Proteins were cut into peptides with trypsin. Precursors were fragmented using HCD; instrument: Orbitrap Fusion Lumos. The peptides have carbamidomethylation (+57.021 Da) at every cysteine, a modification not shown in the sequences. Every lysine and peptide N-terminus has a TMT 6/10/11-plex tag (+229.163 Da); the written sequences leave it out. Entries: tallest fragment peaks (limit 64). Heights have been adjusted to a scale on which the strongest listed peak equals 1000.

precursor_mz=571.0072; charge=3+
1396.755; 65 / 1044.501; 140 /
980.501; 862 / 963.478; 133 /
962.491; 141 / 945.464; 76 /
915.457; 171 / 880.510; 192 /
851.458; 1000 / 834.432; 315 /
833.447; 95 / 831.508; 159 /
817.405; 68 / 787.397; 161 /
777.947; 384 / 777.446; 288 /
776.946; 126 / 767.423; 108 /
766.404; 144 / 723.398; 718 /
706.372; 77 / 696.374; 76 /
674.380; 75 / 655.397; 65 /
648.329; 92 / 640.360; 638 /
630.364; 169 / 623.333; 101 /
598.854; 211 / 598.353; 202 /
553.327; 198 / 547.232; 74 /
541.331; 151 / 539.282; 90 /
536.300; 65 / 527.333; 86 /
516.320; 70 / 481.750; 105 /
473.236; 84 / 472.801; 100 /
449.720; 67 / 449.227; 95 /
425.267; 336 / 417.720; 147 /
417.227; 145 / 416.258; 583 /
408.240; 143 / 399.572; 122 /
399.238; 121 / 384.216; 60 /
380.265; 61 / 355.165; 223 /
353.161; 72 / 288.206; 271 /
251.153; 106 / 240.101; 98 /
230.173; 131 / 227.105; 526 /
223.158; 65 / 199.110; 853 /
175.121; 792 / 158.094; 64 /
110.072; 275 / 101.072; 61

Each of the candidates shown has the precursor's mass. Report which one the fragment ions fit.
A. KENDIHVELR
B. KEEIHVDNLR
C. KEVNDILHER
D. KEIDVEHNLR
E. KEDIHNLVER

Which one? E, KEDIHNLVER. b and y ions with a match: 4 for A, 2 for B, 1 for C, 5 for D and 11 for E.

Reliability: high, 99%
Fragment ions: 175.12: y1, 516.32: y4, 630.36: y5, 767.42: y6, 384.22: y6²⁺, 880.51: y7, 831.51: b3, 416.26: b3²⁺, 472.80: b4²⁺, 541.33: b5²⁺, 598.35: b6²⁺, 158.09: y1-NH3, 110.07: imm(H), 230.17: intact tag, 598.85: b6²⁺ iso1